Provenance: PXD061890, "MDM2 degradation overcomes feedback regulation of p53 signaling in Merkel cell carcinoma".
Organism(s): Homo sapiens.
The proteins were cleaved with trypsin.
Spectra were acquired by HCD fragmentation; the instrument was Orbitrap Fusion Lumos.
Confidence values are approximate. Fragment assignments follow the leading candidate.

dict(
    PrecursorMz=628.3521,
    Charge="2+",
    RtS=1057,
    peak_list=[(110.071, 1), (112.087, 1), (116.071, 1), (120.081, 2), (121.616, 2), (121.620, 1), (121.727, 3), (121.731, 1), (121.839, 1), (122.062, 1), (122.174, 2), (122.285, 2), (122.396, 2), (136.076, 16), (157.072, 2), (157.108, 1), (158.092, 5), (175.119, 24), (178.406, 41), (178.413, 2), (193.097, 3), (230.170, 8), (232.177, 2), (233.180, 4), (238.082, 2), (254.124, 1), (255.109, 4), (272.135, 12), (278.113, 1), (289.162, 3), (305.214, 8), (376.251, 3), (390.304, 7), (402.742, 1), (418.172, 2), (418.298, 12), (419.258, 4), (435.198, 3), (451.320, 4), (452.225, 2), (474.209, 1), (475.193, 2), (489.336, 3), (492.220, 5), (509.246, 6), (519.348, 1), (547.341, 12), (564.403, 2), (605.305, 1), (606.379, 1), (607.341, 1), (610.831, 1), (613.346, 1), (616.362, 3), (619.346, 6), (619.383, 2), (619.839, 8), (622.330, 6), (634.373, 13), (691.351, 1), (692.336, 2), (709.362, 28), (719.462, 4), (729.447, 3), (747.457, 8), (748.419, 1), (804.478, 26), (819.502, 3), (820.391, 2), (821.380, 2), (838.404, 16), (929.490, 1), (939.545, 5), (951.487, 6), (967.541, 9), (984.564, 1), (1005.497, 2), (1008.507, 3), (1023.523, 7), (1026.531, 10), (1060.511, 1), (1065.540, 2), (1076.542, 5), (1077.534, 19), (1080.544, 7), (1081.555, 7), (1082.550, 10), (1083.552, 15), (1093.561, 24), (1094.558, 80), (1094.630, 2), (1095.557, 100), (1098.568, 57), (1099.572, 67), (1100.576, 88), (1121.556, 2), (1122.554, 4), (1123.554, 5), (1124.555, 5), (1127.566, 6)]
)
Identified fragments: 112.09 is immonium R-NH3 | 136.08 is immonium Y | 157.11 is y1-H2O | 158.09 is y1-NH3 | 175.12 is y1 | 272.14 is y2-NH3 | 289.16 is y2 | 305.21 is intact tag | 390.30 is a1 | 418.30 is b1 | 435.20 is y3-NH3 | 452.23 is y3 | 492.22 is y4-NH3 | 509.25 is y4 | 519.35 is a2 | 547.34 is b2 | 605.31 is y5-NH3 | 606.38 is a3 | 616.36 is b3-H2O | 619.35 is precursor-H2O++ | 619.84 is precursor-NH3++ | 622.33 is y5 | 634.37 is b3 | 691.35 is y6-H2O | 692.34 is y6-NH3 | 709.36 is y6 | 719.46 is a4 | 729.45 is b4-H2O | 747.46 is b4 | 804.48 is b5 | 820.39 is y7-H2O | 821.38 is y7-NH3 | 838.40 is y7 | 939.55 is a6 | 967.54 is b6
Sequence: (tmtpro)-IESLGYNR (99%)
PTMs: a TMTpro tag on the N-terminus
Explained intensity: 29%
Bond coverage: 7 of 7
Order taken from the database: none